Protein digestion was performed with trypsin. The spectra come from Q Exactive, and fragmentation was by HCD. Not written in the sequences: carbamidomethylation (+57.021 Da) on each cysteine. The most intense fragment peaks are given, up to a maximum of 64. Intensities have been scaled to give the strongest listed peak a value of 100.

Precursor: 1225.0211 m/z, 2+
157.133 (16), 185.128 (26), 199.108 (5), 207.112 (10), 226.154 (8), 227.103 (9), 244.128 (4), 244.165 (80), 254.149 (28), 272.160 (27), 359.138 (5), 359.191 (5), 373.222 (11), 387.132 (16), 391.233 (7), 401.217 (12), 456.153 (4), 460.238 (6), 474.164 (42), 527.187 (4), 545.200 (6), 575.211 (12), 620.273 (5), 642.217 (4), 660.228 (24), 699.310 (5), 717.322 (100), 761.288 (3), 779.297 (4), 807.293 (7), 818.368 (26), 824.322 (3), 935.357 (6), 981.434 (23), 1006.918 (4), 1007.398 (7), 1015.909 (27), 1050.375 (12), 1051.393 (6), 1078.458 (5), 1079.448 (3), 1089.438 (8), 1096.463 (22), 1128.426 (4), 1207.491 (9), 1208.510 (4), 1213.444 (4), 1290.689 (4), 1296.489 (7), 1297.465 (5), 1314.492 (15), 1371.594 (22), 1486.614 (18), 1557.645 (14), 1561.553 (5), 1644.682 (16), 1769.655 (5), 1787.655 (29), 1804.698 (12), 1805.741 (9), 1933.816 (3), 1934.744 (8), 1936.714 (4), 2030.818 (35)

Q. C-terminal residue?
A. K, lysine.

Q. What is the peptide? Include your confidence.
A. AISFPECSADFQDYTPCTDPK, 0.99

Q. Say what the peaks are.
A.
157.133 → a2
185.128 → b2
199.108 → TP internal
226.154 → y2-H2O
227.103 → PE internal
244.165 → y2
254.149 → b3-H2O
272.160 → b3
359.138 → TPC internal
359.191 → y3
387.132 → PEC internal
401.217 → b4-H2O
460.238 → y4
474.164 → PECS internal
545.200 → PECSA internal
620.273 → y5
660.228 → PECSAD internal
699.310 → y6-H2O
717.322 → y6
818.368 → y7
981.434 → y8
1007.398 → y17-NH3^2+
1015.909 → y17^2+
1078.458 → b10
1079.448 → y9-NH3
1089.438 → y18^2+
1096.463 → y9
1207.491 → b11-H2O
1371.594 → y11
1486.614 → y12
1557.645 → y13
1644.682 → y14
1804.698 → y15
2030.818 → y17

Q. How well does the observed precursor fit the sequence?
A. The theoretical m/z is 1225.0198, which gives an error of +1.1 ppm.

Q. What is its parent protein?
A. Methyltransferase (LOC104241283, A0A1U7Y5K5, Nicotiana sylvestris), residues 69 to 89; it is shared, with other genes numbering 1.

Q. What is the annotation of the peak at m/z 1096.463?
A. At m/z 1096.463 the ion is y9, which denotes the last 9 residues (DYTPCTDPK), charge 1+.

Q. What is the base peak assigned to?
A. It is y6 at m/z 717.322: the last 6 residues (PCTDPK), charge 1+.